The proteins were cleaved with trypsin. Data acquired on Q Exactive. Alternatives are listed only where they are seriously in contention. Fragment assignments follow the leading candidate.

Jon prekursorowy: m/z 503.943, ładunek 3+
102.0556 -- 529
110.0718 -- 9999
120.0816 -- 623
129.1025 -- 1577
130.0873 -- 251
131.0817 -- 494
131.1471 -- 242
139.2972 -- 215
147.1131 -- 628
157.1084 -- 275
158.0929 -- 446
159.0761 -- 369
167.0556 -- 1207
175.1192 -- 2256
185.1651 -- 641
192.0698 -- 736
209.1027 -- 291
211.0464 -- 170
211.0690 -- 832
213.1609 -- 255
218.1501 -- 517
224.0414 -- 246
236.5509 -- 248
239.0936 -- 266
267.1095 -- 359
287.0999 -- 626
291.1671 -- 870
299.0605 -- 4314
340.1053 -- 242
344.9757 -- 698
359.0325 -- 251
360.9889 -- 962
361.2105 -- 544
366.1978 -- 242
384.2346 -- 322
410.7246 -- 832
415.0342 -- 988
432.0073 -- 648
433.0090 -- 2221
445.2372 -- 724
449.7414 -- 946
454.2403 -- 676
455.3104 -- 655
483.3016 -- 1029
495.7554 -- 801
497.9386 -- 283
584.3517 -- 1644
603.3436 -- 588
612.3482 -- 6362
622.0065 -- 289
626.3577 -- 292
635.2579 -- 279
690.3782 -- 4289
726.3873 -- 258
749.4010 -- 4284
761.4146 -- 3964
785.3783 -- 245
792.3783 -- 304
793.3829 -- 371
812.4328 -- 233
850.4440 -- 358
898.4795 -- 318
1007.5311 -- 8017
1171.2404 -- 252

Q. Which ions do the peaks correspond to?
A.
ion	m/z
immonium H	110.0718
b6	612.3482
y6	690.3782
b7	749.4010
y7	761.4146
y1	175.1192
a6	584.3517
b5	483.3016
y8(2+)	449.7414
b8(2+)	410.7246
b9-H2O(2+)	445.2372
b9(2+)	454.2403
a5	455.3104
y5	603.3436
immonium E	102.0556
internal-AS-CO	131.0817
y1-NH3	158.0929
internal-AS	159.0761
internal-EH	267.1095
b4	384.2346
y8	898.4795
internal-HA	209.1027
parent-H2O(3+)	497.9386
y1-H2O	157.1084
b7-H2O(2+)	366.1978

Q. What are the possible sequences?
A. RGIGVEHASVESIR
Confidence: high